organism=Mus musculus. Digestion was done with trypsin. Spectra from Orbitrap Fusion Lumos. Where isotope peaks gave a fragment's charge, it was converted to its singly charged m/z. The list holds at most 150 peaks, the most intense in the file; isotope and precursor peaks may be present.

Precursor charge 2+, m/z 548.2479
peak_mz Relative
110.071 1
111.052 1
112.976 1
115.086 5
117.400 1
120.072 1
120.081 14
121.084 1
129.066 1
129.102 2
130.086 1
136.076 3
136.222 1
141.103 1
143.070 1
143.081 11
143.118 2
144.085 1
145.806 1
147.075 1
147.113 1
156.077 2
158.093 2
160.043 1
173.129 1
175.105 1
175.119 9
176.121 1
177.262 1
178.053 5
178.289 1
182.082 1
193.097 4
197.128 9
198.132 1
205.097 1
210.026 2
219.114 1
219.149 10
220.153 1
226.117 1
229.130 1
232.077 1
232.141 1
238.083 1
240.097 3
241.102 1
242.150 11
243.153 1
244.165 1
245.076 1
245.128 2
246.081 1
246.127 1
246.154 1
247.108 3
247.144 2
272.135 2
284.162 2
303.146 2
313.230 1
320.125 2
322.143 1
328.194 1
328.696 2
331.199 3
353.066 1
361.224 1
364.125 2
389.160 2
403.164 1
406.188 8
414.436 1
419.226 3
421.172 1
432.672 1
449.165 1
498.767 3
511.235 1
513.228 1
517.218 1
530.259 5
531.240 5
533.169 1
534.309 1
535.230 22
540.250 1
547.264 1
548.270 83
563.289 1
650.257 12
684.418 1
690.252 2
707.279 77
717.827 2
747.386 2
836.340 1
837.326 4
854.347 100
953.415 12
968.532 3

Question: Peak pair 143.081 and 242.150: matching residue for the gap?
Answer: The gap amounts to 99.069; the matching residue is valine (V) at residue mass 99.068.

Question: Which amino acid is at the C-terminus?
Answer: R, arginine.

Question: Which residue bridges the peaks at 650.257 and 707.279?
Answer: With a residue mass of 57.021, glycine (G) matches the gap of 57.022.

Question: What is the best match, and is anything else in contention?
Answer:
1. AAVFGDEC(cam)AR - 0.99

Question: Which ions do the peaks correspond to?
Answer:
854.35,y7
707.28,y6
535.23,y4
120.08,imm(F)
953.42,y8
650.26,y5
143.08,b2
242.15,b3
219.15,int(VF-CO)
175.12,y1
406.19,y3
115.09,a2
837.33,y7-NH3
247.14,int(VF)
690.25,y6-NH3
389.16,y3-NH3
158.09,y1-NH3
320.13,int(FGD)
205.10,int(FG)
517.22,y4-H2O
246.15,y2
121.08,imm(F) isotope
220.15,int(VF-CO) isotope
176.12,y1 isotope
245.08,int(DE)
243.15,b3 isotope
836.34,y7-H2O
449.17,int(FGDE)
229.13,y2-NH3
232.08,int(C(cam)A)
144.09,b2 isotope

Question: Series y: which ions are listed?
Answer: y1, y2, y3, y4, y5, y6, y7 and y8.

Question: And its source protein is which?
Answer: Histone-lysine N-methyltransferase SUV39H2 (Suv39h2, Q9EQQ0), residues 67 to 76.